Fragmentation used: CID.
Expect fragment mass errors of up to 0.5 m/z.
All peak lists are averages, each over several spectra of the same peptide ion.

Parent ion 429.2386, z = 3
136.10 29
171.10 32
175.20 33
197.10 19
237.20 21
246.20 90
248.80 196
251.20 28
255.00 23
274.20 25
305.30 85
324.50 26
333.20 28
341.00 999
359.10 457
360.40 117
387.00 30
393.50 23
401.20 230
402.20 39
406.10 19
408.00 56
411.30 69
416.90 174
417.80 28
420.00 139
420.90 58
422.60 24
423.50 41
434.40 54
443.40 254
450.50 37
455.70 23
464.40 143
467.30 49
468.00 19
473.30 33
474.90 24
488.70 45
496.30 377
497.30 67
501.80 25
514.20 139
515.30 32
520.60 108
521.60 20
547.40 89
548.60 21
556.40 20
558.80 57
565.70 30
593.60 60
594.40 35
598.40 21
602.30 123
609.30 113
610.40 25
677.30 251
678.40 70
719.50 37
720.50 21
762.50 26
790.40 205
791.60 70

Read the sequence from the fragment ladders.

The precursor m/z of 429.2386 at charge 3+ translates to a neutral mass of 1284.694 Da.

y series from the C-terminal end, starting value H2O + H+ (19.018):
y1 175.20: +156.18 = R
y2 246.20: +71.00 = A
y3 359.10: +112.90 = L/I
y4 496.30: +137.20 = H
y5 609.30: +113.00 = L/I
End of the y ladder to MH+: 676.40 = an unread stretch

b ladder (N-terminus first), start = proton (1.007):
b ion 401.20: +400.19 = an unread stretch
b ion 514.20: +113.00 = L/I
b ion 677.30: +163.10 = Y
b ion 790.40: +113.10 = L/I

Putting the steps together: [400.19 Da]LYLHLAR. This is not a full sequence. I and L are not distinguished.

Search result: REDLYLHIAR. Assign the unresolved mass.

RED weighs 400.171, for the gap of 400.19.
Whole peptide: calculated 1284.694 Da, measured 1284.694.

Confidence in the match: firm, 99%
Ions assigned: {"136.10": "imm. Y", "175.20": "y1", "246.20": "y2", "248.80": "y4^2+ or b4-H2O^2+", "305.30": "y5^2+", "359.10": "y3", "401.20": "b3", "402.20": "b3 isotope", "443.40": "y7^2+", "464.40": "b7^2+", "496.30": "y4", "514.20": "b4", "515.30": "b4 isotope", "520.60": "b8^2+", "547.40": "b9-H2O^2+", "609.30": "y5", "610.40": "y5 isotope", "677.30": "b5", "678.40": "b5 isotope", "790.40": "b6", "791.60": "b6 isotope"}